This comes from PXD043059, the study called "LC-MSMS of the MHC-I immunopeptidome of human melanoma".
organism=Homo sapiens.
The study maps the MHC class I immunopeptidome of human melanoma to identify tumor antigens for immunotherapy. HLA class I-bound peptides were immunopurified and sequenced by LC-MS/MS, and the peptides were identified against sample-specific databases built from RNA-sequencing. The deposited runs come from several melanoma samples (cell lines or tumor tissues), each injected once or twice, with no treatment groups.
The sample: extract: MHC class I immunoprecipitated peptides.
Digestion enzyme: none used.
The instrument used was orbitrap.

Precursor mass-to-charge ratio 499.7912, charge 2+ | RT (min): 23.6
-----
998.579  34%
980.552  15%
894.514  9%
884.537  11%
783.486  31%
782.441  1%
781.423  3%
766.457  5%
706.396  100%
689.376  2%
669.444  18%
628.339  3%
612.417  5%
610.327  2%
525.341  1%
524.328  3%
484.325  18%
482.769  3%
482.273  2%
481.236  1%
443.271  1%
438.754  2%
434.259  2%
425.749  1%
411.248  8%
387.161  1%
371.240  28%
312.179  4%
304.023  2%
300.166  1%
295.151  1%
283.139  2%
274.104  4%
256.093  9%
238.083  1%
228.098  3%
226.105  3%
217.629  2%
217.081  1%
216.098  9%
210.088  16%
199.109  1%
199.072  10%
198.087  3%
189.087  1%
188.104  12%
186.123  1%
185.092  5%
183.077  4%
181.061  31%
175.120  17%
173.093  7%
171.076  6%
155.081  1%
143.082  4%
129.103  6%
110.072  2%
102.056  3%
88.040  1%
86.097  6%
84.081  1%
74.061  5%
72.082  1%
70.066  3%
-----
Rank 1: NTNGKIPVR (0.99)
Chemical formula: C42H75N15O13
Theoretical neutral mass: 997.5669 Da
Precursor error: +1.0 ppm
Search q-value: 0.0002
Fragment assignments: 70.066 P immonium | 72.082 V immonium | 74.061 T immonium | 84.081 K-NH3 immonium | 86.097 L/I immonium | 175.120 y1 | 188.104 a2 | 198.087 b2-H2O | 199.072 b2-NH3 | 216.098 b2 | 300.166 int NGK | 371.240 y3 | 387.161 b4 | 434.259 y8-NH3²⁺ | 484.325 y4 | 610.327 b6-H2O | 612.417 y5 | 628.339 b6 | 669.444 y6 | 766.457 y7-NH3 | 783.486 y7 | 884.537 y8 | 998.579 precursor